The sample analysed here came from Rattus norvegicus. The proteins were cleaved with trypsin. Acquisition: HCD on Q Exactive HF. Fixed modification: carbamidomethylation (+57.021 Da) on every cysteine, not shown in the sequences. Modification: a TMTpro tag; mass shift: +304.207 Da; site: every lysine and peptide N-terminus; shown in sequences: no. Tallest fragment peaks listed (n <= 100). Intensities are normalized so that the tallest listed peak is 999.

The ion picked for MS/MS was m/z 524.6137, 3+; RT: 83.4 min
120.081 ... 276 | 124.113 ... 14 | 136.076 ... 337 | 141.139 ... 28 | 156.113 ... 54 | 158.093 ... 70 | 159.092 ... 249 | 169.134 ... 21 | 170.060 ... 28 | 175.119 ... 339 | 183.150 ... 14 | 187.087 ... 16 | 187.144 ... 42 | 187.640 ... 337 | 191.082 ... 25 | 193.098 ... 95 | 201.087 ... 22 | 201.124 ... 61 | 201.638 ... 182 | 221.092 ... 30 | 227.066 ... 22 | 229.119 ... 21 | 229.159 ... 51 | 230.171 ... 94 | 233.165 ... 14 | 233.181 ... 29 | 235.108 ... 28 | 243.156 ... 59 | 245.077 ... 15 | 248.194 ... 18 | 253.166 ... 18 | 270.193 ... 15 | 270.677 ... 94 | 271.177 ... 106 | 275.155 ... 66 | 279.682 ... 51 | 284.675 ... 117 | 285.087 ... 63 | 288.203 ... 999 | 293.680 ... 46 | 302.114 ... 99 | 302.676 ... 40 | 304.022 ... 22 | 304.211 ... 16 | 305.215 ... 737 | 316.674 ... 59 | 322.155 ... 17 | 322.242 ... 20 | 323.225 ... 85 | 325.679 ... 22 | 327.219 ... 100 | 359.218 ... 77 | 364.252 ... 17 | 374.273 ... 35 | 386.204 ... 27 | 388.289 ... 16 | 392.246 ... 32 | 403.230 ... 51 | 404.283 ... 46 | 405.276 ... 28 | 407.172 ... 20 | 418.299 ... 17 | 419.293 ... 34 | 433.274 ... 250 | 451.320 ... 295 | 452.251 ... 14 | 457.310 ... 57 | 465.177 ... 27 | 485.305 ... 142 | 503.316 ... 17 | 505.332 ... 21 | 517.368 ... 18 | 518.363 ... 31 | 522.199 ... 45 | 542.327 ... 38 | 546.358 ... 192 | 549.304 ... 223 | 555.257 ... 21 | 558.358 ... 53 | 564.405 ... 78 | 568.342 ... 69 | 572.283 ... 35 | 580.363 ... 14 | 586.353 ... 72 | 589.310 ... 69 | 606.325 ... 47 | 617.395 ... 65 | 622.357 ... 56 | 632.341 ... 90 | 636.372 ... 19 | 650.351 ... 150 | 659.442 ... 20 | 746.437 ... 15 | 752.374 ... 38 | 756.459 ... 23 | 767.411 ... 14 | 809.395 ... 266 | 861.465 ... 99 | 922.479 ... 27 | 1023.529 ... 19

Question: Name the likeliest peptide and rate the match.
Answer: PM[Oxidation]TLGYWDIR (confidence 0.99)

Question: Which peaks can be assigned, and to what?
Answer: y2 (288.203) | tag ion (305.215) | y1 (175.119) | immonium Y (136.076) | y6 (809.395) | immonium W (159.092) | b2 (549.304) | b3 (650.351) | b2-64 (485.305) | y2-17 (271.177) | b3-18 (632.341) | b3-64 (586.353) | y1-17 (158.093) | y4 (589.310) | a3 (622.357) | y3 (403.230) | int. GYWD (522.199) | y5 (752.374) | y4-17 (572.283) | a1 (374.273) | int. YWD (465.177) | y7 (922.479) | y3-17 (386.204) | b5-64 (756.459) | int. GYW (407.172) | y8 (1023.529) | y2-18 (270.193)

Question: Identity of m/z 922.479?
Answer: Identity of m/z 922.479: y7 - the last 7 residues (LGYWDIR), charge 1+.

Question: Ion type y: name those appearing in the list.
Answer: y1, y2, y3, y4, y5, y6, y7 and y8.

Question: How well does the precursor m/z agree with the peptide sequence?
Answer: A theoretical m/z of 524.6119 puts the error at +3.5 ppm.

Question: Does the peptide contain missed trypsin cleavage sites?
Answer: Zero missed sites.